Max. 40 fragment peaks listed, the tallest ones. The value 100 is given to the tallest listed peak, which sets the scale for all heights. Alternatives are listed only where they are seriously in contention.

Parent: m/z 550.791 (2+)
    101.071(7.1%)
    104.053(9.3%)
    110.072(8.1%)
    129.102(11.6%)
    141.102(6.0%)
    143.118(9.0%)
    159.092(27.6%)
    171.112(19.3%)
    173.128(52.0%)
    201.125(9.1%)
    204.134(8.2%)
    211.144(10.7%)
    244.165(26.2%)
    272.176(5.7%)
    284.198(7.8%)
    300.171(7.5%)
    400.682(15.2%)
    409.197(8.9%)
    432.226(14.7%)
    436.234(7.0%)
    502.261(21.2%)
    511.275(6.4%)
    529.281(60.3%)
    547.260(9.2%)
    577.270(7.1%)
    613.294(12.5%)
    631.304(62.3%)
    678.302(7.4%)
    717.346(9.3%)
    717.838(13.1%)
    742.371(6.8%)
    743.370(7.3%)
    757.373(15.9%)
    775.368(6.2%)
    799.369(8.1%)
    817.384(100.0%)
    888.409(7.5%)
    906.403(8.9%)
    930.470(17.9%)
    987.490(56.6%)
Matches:
1. LGLWENGSPK [very strong, 99%]
Modified residues: none
Elemental formula: C50H77N13O15
Matched intensity: 58%
Bond coverage: 6 of 9
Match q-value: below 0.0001
Protein's organism: Akkermansia muciniphila
Assigned peaks: y1-H2O at 129.102; a2 at 143.118; imm(W) at 159.092; b2 at 171.112; y2 at 244.165; int. LW-CO at 272.176; b3 at 284.198; int. LW at 300.171; y7-NH3 2+ at 400.682; y7 2+ at 409.197; y5 at 502.261; y6-H2O at 613.294; y6 at 631.304; y7-H2O at 799.369; y7 at 817.384; y8 at 930.470; y9 at 987.490
Looks chimeric with: SLQGLHQMPMPPMGK (3+), giving b2 at 201.125; y2 at 204.134; y4 at 432.226; y5 at 529.281; y7 at 757.373; y8 at 888.409

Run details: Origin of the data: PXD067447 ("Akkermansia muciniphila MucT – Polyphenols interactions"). The sample material stems from Akkermansia muciniphila ATCC BAA-835. Sample conditions: strain: MucT (ATCC BAA-835); material: cells; medium: basal medium; treatment: vehicle control; time: 12 h. Proteins were proteolysed with trypsin. Peptides were fragmented with HCD and the spectra were recorded on Orbitrap Exploris 480.